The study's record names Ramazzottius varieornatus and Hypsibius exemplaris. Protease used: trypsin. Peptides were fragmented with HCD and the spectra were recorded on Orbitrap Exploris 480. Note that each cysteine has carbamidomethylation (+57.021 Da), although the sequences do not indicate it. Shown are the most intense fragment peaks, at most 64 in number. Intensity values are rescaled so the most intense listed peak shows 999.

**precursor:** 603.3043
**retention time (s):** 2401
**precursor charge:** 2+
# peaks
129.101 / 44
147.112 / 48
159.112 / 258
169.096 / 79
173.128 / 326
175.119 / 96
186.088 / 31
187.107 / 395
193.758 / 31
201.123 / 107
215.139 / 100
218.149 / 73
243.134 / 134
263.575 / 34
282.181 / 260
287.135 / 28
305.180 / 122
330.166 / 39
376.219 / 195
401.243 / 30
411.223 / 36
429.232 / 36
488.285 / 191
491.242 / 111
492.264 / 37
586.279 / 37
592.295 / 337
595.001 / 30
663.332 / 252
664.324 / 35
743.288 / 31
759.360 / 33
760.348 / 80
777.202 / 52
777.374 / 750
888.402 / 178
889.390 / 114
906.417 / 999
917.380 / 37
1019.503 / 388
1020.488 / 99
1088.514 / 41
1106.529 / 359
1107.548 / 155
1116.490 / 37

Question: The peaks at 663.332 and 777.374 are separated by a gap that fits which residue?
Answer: That is a gap of 114.042, so it matches asparagine (N) (residue mass 114.043).

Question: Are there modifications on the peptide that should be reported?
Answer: No modification to report.

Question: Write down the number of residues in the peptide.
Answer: The peptide has 12 residues.

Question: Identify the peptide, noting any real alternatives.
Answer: VSIENATDASAK, 0.99

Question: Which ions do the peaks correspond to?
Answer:
129.101: y1-H2O+
147.112: y1+
159.112: a2+
169.096: b2-H2O+
186.088: NA internal
187.107: b2+
201.123: y2-NH3+
215.139: IE-CO internal
218.149: y2+
243.134: IE internal
282.181: b3-H2O+
287.135: NAT internal
305.180: y3+
330.166: SIE internal
376.219: y4+
411.223: b4-H2O+
429.232: b4+
491.242: y5+
592.295: y6+
663.332: y7+
759.360: y8-H2O+
760.348: y8-NH3+
777.374: y8+
888.402: y9-H2O+
889.390: y9-NH3+
906.417: y9+
1019.503: y10+
1088.514: y11-H2O+
1106.529: y11+

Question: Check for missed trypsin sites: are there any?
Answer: Count: 0.

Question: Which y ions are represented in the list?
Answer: y1, y2, y3, y4, y5, y6, y7, y8, y9, y10 and y11.

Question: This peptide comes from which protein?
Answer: Interferon-related developmental regulator N-terminal domain-containing protein (RvY_17687-1, A0A1D1W315, Ramazzottius varieornatus), residues 69 to 80.